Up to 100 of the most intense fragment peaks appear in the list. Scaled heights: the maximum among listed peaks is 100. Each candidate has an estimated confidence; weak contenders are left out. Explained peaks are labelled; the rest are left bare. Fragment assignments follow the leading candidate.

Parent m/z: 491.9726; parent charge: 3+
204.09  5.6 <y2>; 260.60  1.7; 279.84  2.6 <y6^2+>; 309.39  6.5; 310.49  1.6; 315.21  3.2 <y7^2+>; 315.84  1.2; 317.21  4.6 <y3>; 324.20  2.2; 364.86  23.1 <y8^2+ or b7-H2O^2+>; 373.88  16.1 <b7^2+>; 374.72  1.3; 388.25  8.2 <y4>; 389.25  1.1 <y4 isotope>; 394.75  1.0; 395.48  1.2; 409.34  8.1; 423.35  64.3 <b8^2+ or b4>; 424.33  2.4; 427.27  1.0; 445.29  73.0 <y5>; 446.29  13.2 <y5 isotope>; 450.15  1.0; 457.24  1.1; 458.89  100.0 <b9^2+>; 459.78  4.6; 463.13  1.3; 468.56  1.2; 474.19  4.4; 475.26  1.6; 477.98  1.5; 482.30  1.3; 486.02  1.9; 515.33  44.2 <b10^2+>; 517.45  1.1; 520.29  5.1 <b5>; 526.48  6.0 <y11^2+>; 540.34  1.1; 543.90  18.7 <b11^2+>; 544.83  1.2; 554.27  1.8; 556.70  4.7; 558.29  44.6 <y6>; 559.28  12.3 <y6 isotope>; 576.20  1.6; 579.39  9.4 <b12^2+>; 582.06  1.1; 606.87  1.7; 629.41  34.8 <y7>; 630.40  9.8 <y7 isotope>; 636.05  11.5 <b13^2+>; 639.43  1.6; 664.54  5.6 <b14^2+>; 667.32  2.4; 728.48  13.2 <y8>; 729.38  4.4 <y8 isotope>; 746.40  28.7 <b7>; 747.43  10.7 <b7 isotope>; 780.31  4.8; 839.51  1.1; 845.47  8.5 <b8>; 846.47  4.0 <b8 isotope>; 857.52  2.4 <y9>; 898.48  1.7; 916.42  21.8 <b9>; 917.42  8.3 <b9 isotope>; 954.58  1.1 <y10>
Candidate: PVILPPEVAIGALGK
Chance of being right: 90%
Modified residues: none; Precursor mass error: -0.5 ppm; Backbone bonds with an ion: 11 of 14; Precursor neutral mass: 1472.896 Da

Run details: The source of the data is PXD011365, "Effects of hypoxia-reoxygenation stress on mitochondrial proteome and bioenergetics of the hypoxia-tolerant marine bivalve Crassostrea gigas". The sample was obtained from Magallana gigas. Experimental condition: material: gill mitochondria; extract: phosphoprotein-enriched mitochondrial proteins. Digest: trypsin. MS2 resolution: low (0.5 m/z tolerance).